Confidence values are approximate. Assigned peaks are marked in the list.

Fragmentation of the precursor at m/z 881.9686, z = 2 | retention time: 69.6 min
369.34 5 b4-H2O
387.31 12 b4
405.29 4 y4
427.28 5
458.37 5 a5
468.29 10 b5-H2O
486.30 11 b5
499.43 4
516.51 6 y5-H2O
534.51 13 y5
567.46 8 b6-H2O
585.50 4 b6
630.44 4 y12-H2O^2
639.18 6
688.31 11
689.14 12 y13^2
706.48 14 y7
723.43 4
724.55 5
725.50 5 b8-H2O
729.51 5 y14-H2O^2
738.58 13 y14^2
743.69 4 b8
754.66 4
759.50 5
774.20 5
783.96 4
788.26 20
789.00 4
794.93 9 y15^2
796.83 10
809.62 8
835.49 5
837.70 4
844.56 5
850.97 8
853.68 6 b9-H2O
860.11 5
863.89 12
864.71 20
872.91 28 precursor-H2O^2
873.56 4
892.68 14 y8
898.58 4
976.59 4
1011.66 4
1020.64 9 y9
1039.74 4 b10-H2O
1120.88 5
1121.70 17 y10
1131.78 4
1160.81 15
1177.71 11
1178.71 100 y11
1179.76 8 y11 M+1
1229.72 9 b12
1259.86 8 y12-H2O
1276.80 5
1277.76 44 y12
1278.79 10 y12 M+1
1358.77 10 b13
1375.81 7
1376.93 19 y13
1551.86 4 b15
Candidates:
1) SSIVVVGTQWGDEGK[+8.0142]GK[+8.0142] (99%)
Theoretical neutral mass: 1761.9232 Da
Bonds covered: 12 of 16
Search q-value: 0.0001
Source protein: Adenylosuccinate synthetase (purA, P65884)
Residues: 2-18

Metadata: organism=Staphylococcus aureus subsp. aureus str. Newman. Protein cleavage by trypsin. Peptides were fragmented with CID. MS2 resolution: low (0.5 m/z tolerance).